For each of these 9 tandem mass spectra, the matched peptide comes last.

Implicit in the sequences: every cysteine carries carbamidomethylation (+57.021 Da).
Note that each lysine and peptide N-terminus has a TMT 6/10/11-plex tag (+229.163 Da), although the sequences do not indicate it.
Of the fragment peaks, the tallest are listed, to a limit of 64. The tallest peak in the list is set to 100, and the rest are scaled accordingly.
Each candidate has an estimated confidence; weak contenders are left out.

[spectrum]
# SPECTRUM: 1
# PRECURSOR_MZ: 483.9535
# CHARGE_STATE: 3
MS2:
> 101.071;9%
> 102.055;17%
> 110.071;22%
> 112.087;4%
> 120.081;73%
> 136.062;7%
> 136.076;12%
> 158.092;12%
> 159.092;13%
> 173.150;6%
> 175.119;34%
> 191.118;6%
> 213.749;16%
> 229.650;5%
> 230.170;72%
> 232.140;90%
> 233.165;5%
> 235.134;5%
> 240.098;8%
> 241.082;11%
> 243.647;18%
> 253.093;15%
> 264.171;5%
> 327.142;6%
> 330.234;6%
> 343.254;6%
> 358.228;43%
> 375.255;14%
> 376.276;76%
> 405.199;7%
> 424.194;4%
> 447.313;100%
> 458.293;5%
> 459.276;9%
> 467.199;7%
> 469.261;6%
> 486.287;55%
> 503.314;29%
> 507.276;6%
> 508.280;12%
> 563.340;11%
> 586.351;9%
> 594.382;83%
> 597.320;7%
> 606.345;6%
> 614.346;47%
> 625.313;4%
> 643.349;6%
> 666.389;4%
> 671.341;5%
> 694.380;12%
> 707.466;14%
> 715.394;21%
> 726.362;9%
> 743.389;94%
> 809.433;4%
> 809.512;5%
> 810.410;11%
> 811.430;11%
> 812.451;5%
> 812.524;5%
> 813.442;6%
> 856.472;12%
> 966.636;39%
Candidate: QQQELFAK
Confidence in the match: 0.99
Modified residues: only the fixed ones
Elemental formula: C60[13C]8H110N14[15N]2O18
Precursor mass error: -0.4 ppm
Precursor neutral mass: 1448.839 Da
Annotation: 101.071 imm(Q) | 102.055 imm(E) | 120.081 imm(F) | 230.170 intact tag | 330.234 a1 | 358.228 b1 | 376.276 y1 | 447.313 y2 | 458.293 a2 | 469.261 b2-NH3 | 486.287 b2 | 586.351 a3 | 594.382 y3 | 597.320 b3-NH3 | 614.346 b3 | 707.466 y4 | 715.394 a4 | 726.362 b4-NH3 | 743.389 b4 | 856.472 b5

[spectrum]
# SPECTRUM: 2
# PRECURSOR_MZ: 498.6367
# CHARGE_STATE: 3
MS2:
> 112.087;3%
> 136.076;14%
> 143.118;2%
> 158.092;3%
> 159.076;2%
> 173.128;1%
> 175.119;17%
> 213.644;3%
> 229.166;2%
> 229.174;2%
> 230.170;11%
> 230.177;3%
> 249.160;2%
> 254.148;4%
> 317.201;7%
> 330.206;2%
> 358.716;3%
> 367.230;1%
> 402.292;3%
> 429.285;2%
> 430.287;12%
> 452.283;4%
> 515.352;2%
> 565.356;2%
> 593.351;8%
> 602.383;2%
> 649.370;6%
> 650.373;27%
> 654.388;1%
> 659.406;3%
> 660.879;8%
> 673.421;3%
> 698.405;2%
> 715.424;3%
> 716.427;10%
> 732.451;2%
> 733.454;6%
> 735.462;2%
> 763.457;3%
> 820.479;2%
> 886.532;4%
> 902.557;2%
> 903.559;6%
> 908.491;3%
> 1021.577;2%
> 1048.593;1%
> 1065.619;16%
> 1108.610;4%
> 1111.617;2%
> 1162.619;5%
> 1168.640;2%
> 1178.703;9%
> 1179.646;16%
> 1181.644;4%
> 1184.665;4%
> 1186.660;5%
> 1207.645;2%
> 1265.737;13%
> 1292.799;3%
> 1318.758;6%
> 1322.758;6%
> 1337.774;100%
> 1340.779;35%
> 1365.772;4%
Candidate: VTRFLGPRYR
Confidence in the match: 0.90
Modified residues: only the fixed ones
Elemental formula: C66[13C]4H113N20[15N]O15
Precursor mass error: +3.6 ppm
Precursor neutral mass: 1492.888 Da
Annotation: 112.087 imm(R-NH3) | 136.076 imm(Y) | 158.092 y1-NH3 | 175.119 y1 | 230.170 intact tag | 358.716 b4-NH3++ | 367.230 b4++ | 402.292 a2 | 430.287 b2 | 452.283 b6++ | 716.427 b4-NH3 | 733.454 b4 | 886.532 b6-NH3 | 903.559 b6

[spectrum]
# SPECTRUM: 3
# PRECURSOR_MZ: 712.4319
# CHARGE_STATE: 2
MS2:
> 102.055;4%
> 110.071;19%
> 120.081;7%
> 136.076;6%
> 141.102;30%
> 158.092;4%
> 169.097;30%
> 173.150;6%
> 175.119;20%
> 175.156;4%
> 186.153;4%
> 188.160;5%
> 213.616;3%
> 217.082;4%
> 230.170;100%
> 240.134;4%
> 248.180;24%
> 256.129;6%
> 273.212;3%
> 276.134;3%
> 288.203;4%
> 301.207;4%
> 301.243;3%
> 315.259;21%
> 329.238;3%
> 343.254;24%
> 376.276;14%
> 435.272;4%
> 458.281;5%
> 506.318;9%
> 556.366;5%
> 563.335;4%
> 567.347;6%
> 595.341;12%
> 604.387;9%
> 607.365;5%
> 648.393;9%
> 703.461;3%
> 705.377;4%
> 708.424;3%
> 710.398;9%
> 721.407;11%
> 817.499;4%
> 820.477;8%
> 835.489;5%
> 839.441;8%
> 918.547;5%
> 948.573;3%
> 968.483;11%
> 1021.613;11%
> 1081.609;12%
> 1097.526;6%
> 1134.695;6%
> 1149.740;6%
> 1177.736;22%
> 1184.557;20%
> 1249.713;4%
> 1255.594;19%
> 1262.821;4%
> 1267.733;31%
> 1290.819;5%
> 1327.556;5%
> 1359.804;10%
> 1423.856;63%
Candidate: IYTNVKID
Confidence in the match: 0.99
Modified residues: only the fixed ones
Elemental formula: C60[13C]8H112N12[15N]2O18
Precursor mass error: +0.3 ppm
Precursor neutral mass: 1422.849 Da
Annotation: 136.076 imm(Y) | 230.170 intact tag | 315.259 a1 | 343.254 b1 | 506.318 b2 | 604.387 y3 | 607.365 b3 | 703.461 y4 | 721.407 b4 | 817.499 y5 | 820.477 b5 | 918.547 y6 | 1081.609 y7 | 1149.740 a6 | 1177.736 b6 | 1262.821 a7 | 1290.819 b7 | 1423.856 precursor

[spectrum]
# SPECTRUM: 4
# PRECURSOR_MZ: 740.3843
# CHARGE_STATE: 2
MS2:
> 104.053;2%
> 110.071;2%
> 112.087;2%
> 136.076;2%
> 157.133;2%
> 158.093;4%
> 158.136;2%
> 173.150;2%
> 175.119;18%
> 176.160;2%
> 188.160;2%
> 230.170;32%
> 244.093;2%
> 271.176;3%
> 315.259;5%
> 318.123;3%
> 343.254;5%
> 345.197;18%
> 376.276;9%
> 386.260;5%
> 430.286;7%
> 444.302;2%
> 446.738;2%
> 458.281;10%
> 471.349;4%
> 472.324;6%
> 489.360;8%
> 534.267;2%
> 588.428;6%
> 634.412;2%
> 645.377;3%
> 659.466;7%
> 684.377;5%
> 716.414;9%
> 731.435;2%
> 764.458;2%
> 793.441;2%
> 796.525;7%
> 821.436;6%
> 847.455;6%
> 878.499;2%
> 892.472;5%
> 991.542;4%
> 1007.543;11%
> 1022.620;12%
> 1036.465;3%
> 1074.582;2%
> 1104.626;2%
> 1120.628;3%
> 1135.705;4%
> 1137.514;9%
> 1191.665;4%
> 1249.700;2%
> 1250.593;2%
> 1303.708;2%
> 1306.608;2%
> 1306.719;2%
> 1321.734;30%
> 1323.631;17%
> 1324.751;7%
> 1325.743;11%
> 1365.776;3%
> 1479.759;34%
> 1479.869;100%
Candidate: ITSNAMINACR
Confidence in the match: 0.90
Modified residues: only the fixed ones
Elemental formula: C57[13C]4H107N18[15N]O19S2
Precursor mass error: +0.3 ppm
Precursor neutral mass: 1478.754 Da
Annotation: 104.053 imm(M) | 112.087 imm(R-NH3) | 158.093 y1-NH3 | 175.119 y1 | 230.170 intact tag | 315.259 a1 | 318.123 y2-NH3 | 343.254 b1 | 444.302 b2 | 645.377 b4 | 716.414 b5 | 847.455 b6 | 1036.465 y9 | 1074.582 b8 | 1137.514 y10 | 1479.759 precursor

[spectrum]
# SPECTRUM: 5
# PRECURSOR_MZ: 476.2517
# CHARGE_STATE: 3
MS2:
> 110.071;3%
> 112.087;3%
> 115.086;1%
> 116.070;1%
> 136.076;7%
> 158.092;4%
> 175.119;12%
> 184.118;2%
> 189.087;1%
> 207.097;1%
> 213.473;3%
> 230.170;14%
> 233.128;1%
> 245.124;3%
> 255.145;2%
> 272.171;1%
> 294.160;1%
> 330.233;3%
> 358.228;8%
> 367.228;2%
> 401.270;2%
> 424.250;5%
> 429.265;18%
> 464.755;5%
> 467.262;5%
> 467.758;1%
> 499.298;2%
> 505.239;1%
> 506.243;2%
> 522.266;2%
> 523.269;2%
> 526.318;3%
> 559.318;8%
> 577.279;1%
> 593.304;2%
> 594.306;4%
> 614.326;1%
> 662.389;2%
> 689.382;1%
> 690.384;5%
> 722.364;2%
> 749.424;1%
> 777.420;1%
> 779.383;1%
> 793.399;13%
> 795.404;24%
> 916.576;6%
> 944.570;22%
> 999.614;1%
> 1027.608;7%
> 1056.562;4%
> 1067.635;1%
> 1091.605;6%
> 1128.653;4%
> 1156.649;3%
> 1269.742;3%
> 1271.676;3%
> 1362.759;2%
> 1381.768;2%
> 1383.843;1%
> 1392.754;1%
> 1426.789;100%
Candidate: HGYKM(ox)ETS
Confidence in the match: 0.99
Modified residues: oxidation on M5
Elemental formula: C56[13C]8H101N13[15N]2O19S
Precursor mass error: +0.3 ppm
Precursor neutral mass: 1425.733 Da
Annotation: 110.071 imm(H) | 136.076 imm(Y) | 184.118 b1++ | 189.087 y2-H2O | 207.097 y2 | 230.170 intact tag | 294.160 b3++ | 367.228 b1 | 424.250 b2 | 559.318 a3 | 916.576 a4 | 944.570 b4 | 1027.608 b5-CH4SO | 1091.605 b5 | 1156.649 b6-CH4SO

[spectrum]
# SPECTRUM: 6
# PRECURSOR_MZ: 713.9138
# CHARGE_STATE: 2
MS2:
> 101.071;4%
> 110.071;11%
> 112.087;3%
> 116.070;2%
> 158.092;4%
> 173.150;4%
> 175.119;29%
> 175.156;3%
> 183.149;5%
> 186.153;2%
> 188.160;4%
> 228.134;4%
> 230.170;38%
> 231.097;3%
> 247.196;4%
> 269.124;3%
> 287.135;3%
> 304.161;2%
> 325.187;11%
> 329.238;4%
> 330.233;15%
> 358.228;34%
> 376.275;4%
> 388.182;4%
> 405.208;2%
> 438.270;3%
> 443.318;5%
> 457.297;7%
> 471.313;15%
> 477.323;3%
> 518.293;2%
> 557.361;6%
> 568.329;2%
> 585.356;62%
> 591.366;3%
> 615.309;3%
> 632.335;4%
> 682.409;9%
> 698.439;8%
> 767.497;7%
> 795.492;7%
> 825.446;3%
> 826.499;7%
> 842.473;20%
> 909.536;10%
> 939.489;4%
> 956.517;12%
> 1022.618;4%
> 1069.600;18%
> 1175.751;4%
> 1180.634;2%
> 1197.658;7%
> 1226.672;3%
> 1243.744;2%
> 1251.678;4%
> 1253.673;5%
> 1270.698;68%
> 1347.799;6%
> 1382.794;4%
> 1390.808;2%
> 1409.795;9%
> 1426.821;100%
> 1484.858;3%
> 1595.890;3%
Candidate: QLNPINLTER
Confidence in the match: 0.99
Modified residues: only the fixed ones
Elemental formula: C59[13C]4H108N17[15N]O19
Precursor mass error: -0.9 ppm
Precursor neutral mass: 1425.813 Da
Annotation: 101.071 imm(Q) | 112.087 imm(R-NH3) | 158.092 y1-NH3 | 175.119 y1 | 228.134 internal-LN | 230.170 intact tag | 231.097 internal-TE | 287.135 y2-NH3 | 304.161 y2 | 325.187 internal-LNP | 330.233 a1 | 358.228 b1 | 388.182 y3-NH3 | 405.208 y3 | 438.270 internal-LNPI | 443.318 a2 | 471.313 b2 | 518.293 y4 | 557.361 a3 | 568.329 b3-NH3 | 585.356 b3 | 615.309 y5-NH3 | 632.335 y5 | 682.409 b4 | 767.497 a5 | 795.492 b5 | 825.446 y7-NH3 | 842.473 y7 | 909.536 b6 | 939.489 y8-NH3 | 956.517 y8 | 1022.618 b7 | 1069.600 y9 | 1426.821 precursor

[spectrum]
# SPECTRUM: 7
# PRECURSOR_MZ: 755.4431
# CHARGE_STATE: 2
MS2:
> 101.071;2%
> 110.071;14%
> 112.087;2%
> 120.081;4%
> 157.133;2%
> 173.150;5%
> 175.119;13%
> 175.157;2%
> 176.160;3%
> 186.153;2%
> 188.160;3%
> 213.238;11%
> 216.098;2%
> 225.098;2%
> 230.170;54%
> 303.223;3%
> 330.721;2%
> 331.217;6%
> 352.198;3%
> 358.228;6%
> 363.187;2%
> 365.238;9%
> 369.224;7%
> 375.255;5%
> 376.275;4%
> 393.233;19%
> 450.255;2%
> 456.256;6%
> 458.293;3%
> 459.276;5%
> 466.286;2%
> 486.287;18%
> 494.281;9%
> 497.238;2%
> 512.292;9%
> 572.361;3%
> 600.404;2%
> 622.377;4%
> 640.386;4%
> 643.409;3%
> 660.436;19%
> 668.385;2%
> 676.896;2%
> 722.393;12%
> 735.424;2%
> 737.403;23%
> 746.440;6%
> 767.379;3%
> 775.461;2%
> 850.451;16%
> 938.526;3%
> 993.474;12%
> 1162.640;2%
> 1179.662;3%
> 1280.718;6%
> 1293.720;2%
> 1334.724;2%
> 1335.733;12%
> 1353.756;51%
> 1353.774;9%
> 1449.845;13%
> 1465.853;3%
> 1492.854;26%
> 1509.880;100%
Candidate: TQLYDKQR
Confidence in the match: 0.90
Modified residues: only the fixed ones
Elemental formula: C61[13C]8H114N16[15N]2O19
Precursor mass error: -0.0 ppm
Precursor neutral mass: 1508.872 Da
Annotation: 101.071 imm(Q) | 112.087 imm(R-NH3) | 175.119 y1 | 230.170 intact tag | 303.223 a1 | 331.217 b1 | 459.276 b2 | 572.361 b3 | 643.409 y3-NH3 | 660.436 y3 | 668.385 b7++ | 735.424 b4 | 746.440 precursor-H2O++ | 775.461 y4 | 850.451 b5 | 938.526 y5 | 1162.640 y7-NH3 | 1179.662 y7 | 1509.880 precursor

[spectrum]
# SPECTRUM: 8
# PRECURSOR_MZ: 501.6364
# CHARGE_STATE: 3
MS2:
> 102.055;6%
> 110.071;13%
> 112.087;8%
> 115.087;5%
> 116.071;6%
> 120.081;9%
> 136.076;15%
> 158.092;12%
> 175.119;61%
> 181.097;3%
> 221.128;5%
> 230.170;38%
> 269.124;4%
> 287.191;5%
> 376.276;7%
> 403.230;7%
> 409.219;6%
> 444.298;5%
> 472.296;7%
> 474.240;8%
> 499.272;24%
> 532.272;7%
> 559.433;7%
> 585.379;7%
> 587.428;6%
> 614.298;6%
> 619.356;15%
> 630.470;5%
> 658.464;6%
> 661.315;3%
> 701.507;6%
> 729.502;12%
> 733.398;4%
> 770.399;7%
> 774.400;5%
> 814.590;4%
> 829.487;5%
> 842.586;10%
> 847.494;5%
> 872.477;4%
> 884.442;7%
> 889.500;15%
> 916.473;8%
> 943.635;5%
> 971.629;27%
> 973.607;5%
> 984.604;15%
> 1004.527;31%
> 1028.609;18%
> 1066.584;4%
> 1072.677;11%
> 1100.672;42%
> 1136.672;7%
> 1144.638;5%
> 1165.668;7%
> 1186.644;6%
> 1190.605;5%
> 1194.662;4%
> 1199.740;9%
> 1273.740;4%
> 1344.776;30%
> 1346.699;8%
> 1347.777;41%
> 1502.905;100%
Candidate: KAALEEVER
Confidence in the match: 0.99
Modified residues: only the fixed ones
Elemental formula: C60[13C]8H117N15[15N]2O20
Precursor mass error: +0.3 ppm
Precursor neutral mass: 1501.887 Da
Annotation: 102.055 imm(E) | 112.087 imm(R-NH3) | 158.092 y1-NH3 | 175.119 y1 | 230.170 intact tag | 403.230 y3 | 532.272 y4 | 559.433 a1 | 587.428 b1 | 630.470 a2 | 658.464 b2 | 661.315 y5 | 701.507 a3 | 729.502 b3 | 774.400 y6 | 814.590 a4 | 842.586 b4 | 916.473 y8 | 943.635 a5 | 971.629 b5 | 1072.677 a6 | 1100.672 b6 | 1199.740 b7

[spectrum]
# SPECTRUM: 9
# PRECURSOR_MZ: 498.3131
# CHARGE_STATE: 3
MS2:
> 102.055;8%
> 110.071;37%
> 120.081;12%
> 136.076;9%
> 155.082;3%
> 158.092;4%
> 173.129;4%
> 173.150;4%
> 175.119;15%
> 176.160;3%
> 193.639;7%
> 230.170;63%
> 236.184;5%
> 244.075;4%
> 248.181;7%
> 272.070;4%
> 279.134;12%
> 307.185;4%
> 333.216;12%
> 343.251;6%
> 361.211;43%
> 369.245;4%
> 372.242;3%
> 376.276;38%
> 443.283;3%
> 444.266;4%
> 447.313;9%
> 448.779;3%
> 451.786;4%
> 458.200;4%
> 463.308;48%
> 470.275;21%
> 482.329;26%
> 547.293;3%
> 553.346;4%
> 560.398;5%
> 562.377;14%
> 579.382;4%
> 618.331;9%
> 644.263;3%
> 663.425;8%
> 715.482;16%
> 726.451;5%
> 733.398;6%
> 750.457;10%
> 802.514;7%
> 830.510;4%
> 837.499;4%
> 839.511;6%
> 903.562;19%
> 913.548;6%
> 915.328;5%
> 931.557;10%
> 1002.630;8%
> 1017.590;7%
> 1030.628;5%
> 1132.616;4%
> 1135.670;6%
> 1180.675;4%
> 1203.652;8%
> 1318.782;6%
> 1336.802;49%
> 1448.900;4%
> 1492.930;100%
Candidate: RLPFSTVSK
Confidence in the match: 0.99
Modified residues: only the fixed ones
Elemental formula: C63[13C]8H119N15[15N]2O17
Precursor mass error: -0.3 ppm
Precursor neutral mass: 1491.917 Da
Annotation: 120.081 imm(F) | 193.639 b1++ | 230.170 intact tag | 372.242 b4++ | 376.276 y1 | 463.308 y2 | 482.329 b2-NH3 | 562.377 y3 | 579.382 b3-NH3 | 663.425 y4 | 726.451 b4-NH3 | 750.457 y5 | 802.514 a5 | 830.510 b5 | 903.562 a6 | 913.548 b6-H2O | 931.557 b6 | 1002.630 a7 | 1030.628 b7 | 1492.930 precursor

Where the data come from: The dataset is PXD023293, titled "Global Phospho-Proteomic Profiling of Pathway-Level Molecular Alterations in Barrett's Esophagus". Sample from Homo sapiens. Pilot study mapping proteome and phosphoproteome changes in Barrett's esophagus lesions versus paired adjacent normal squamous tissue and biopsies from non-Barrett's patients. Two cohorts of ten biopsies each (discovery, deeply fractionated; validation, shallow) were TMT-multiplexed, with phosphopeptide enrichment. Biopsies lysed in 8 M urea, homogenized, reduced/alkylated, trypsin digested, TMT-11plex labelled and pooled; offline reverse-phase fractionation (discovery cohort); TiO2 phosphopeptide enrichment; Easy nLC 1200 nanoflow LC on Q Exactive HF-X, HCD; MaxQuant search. Digestion protease: trypsin. Acquisition instrument: Q Exactive HF-X. Where isotope peaks gave a fragment's charge, it was converted to its singly charged m/z.